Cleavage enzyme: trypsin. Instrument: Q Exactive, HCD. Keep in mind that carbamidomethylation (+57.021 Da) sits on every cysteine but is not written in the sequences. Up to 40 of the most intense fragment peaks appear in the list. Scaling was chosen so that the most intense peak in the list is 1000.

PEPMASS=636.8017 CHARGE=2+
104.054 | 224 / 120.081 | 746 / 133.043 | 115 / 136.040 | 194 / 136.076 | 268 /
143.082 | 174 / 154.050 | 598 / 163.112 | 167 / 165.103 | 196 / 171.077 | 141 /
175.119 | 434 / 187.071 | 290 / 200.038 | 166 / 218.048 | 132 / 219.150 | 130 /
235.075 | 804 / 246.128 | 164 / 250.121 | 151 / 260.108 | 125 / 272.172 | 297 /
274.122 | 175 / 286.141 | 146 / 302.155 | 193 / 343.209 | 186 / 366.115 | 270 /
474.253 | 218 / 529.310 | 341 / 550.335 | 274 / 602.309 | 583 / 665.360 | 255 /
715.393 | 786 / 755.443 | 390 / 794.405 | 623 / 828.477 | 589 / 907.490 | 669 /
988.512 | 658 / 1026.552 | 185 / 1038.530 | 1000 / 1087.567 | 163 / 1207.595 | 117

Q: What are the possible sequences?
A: SM[Oxidation]MLEDLYVR 0.99

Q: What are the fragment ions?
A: {"y8": 1038.530, "b2": 235.075, "y7": 907.490, "y6": 794.405, "y1": 175.119, "y4": 550.335, "b3": 366.115, "Y immonium": 136.076, "y5": 665.360, "M immonium": 104.054, "b2-64": 171.077}

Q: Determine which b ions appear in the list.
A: b2 and b3.